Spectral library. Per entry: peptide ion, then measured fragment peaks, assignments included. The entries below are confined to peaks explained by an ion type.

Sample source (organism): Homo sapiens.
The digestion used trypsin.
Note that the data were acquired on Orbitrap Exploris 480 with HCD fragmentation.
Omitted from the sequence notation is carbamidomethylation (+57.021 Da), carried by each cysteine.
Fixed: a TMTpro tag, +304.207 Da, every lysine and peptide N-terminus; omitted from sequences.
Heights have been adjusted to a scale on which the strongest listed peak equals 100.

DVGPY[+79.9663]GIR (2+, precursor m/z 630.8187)
BEGIN PEAKS
136.0757 = 12 imm. Y
158.0925 = 10 y1-NH3
175.1188 = 33 y1
216.0421 = 19 imm. Y(ph)
305.2148 = 14 intact tag
398.1109 = 8 internal GPY[+79.9663]
420.2414 = 33 b1
519.3105 = 10 b2
576.3314 = 29 b3
581.8304 = 8 prec-H3PO4²⁺
621.8145 = 19 prec-H2O²⁺
685.3074 = 12 y5
725.3026 = 11 y6-NH3
742.3270 = 31 y6
841.3967 = 100 y7
973.4357 = 16 b6
END PEAKS
Confidence in the match: almost certain, 98%

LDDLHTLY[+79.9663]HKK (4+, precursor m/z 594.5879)
BEGIN PEAKS
110.0712 = 100 imm. H
216.0420 = 12 imm. Y(ph)
251.1502 = 11 internal LH
305.2147 = 19 intact tag
352.1982 = 5 internal LHT
442.3147 = 12 y2²⁺
449.7513 = 11 b5²⁺
451.3199 = 34 y1
491.2700 = 10 b6-H2O²⁺
500.2751 = 9 b6²⁺
510.8441 = 29 y3²⁺
533.3253 = 13 b2
538.9713 = 7 y7³⁺
590.0853 = 7 prec-H2O⁴⁺
590.3361 = 14 prec-NH3⁴⁺
632.3596 = 14 y4²⁺
648.3524 = 79 b3
688.9004 = 23 y5²⁺
739.4250 = 22 y6²⁺
761.4357 = 48 b4
898.4954 = 7 b5
END PEAKS
Confidence in the match: almost certain, 98%

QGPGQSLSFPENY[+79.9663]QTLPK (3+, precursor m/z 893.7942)
BEGIN PEAKS
101.0708 = 1 imm. Q
120.0807 = 8 imm. F
199.1075 = 1 internal PE-CO
212.1028 = 2 internal GPG
216.0419 = 3 imm. Y(ph)
227.1026 = 4 internal PE
230.1134 = 1 internal QT
274.6898 = 3 y2²⁺
283.1399 = 1 internal PGQ
305.2143 = 4 intact tag
330.0847 = 2 internal NY[+79.9663]-CO
341.1455 = 8 internal PEN
358.0799 = 4 internal NY[+79.9663]
372.0954 = 1 internal Y[+79.9663]Q
405.2780 = 2 a1
433.2727 = 16 b1
451.3198 = 9 y1
469.1117 = 1 internal ENY[+79.9663]-H2O
486.1382 = 3 internal NY[+79.9663]Q
487.1221 = 1 internal ENY[+79.9663]
490.2943 = 10 b2
548.3725 = 100 y2
584.1751 = 12 internal PENY[+79.9663]
587.1870 = 1 internal NY[+79.9663]QT
643.4459 = 1 y3-H2O
644.3687 = 3 b4
661.4566 = 11 y3
712.2335 = 6 internal PENY[+79.9663]Q
737.3687 = 3 y9²⁺
744.4318 = 1 a5
762.5040 = 9 y4
772.4268 = 13 b5
813.2806 = 2 internal PENY[+79.9663]QT
831.4637 = 1 a6
841.4480 = 4 b6-H2O
859.4588 = 9 b6
873.5349 = 1 y5-NH3
890.5623 = 3 y5
944.5482 = 3 a7
954.5322 = 4 b7-H2O
972.5428 = 10 b7
1031.5800 = 3 a8
1041.5642 = 11 b8-H2O
1059.5750 = 16 b8
1133.5929 = 1 y6
1178.6486 = 7 a9
1188.6328 = 11 b9-H2O
1206.6433 = 12 b9
1432.7388 = 2 b11
1473.7299 = 1 y9
1474.7340 = 1 y9 isotope
END PEAKS
Confidence in the match: almost certain, 99%